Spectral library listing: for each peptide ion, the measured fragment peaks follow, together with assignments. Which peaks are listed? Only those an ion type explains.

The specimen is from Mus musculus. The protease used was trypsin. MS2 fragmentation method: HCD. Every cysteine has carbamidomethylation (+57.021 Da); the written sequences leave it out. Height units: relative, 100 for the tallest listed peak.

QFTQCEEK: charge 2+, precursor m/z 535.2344
	84.045: 38 immonium E-H2O
	84.081: 47 immonium K-NH3
	101.071: 33 a_1
	102.055: 21 immonium E
	120.081: 38 immonium F
	129.102: 100 y_1-H2O
	130.087: 46 y_1-NH3
	147.113: 83 y_1
	248.140: 27 a_2
	258.145: 27 y_2-H2O
	276.160: 16 y_2
	359.171: 24 b_3-H2O
	526.227: 80 prec-H2O(2+)
	565.228: 51 y_4
	676.259: 16 y_5-NH3
	693.276: 17 y_5
	794.337: 25 y_6
Est. probability: 0.99

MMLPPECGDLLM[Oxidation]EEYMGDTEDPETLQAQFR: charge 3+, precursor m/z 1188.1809
	263.087: 20 b_2
	277.086: 6 internal-M[Oxidation]E
	322.186: 10 y_2
	324.155: 6 internal-PPE
	376.171: 12 b_3
	450.245: 11 y_3
	521.281: 25 y_4
	545.288: 14 y_9(2+)
	649.339: 30 y_5
	656.231: 10 internal-PPECGD
	762.426: 14 y_6
	863.473: 20 y_7
	992.508: 5 y_8
	1089.567: 100 y_9
	1144.474: 10 b_10
	1204.594: 36 y_10
	1257.563: 14 b_11
	1333.629: 20 y_11
	1404.613: 9 b_12
	1434.677: 13 y_12
	1549.702: 8 y_13
	1585.679: 5 y_27-NH3(2+)
	1588.719: 5 y_14-H2O
	1606.733: 26 y_14
	1662.686: 10 b_14
	1737.771: 10 y_15
	1825.759: 6 b_15
Est. probability: 0.98

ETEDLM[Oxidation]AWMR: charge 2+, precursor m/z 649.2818
	102.055: 43 a_1
	159.092: 30 immonium W
	175.119: 100 y_1
	213.086: 38 b_2-H2O
	306.159: 29 y_2
	457.153: 25 b_4-H2O
	492.235: 32 y_3
	646.312: 35 y_5-CH4SO
	710.311: 26 y_5
	938.421: 22 y_7
Est. probability: 0.99

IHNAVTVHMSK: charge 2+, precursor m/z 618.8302
	86.097: 25 immonium L/I
	110.072: 65 immonium H
	129.103: 67 y_1-H2O
	130.087: 29 y_1-NH3
	147.113: 53 y_1
	216.135: 11 y_2-H2O
	223.157: 24 a_2
	234.146: 43 y_2
	251.151: 100 b_2
	252.110: 16 internal-HN
	365.188: 39 b_3
	502.246: 23 y_4
	562.288: 52 y_10(2+)
	702.362: 13 y_6
	801.436: 14 y_7
	872.466: 17 b_8
	986.503: 36 y_9
Est. probability: 0.99